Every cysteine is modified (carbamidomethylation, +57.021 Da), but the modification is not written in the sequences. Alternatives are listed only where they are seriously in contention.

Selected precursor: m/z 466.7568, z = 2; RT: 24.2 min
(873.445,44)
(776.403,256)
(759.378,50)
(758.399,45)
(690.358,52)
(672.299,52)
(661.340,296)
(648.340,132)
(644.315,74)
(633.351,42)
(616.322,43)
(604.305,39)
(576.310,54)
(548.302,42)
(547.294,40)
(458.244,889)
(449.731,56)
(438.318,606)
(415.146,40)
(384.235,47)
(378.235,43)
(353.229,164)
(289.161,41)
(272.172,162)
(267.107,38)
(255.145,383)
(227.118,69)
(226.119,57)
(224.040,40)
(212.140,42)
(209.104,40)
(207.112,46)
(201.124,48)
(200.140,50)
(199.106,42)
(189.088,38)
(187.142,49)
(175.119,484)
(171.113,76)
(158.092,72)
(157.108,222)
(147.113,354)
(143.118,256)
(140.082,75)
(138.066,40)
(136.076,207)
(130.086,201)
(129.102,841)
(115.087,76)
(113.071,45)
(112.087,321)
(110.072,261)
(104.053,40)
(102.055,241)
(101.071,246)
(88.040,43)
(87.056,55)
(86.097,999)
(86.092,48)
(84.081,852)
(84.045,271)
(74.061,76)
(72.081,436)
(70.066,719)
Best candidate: RQVYNPR
Match probability: 0.99
Next best: none
Elemental formula: C40H65N15O11; Precursor mass error: +0.3 ppm; Matched intensity: 46%; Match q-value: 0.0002; Source protein: Putative pre-mRNA-splicing factor ATP-dependent RNA helicase DHX32 (Dhx32, Q8BZS9); Location: 364-370; Species: Mus musculus; Observed mass: 931.499 Da
Assigned peaks: {"y(1)": 175.119, "y(2)": 272.172, "y(5)": 648.340, "y(6)": 776.403, "b(3)": 384.235, "b(4)": 547.294, "b(5)": 661.340, "b(6)": 758.399, "y(1)-H2O": 157.108, "y(1)-NH3": 158.092, "y(2)-NH3": 255.145, "y(6)-NH3": 759.378, "b(5)-NH3": 644.315, "parent-NH3++": 458.244, "Imm-P": 70.066, "Imm-V": 72.081, "Imm-Q-NH3": 84.045, "Imm-N": 87.056, "Imm-Q": 101.071, "Imm-R-NH3": 112.087, "Imm-Y": 136.076}

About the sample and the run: Sample species: Mus musculus. Sample details: strain: Pkd1 flox/flox; Pax8rtTA; TetOCre; material: primary kidney cell culture; extract: anti-Anks3 immunoprecipitate, 75 kDa gel band. Peptides were generated by digestion with trypsin. MS instrument: Q Exactive Plus.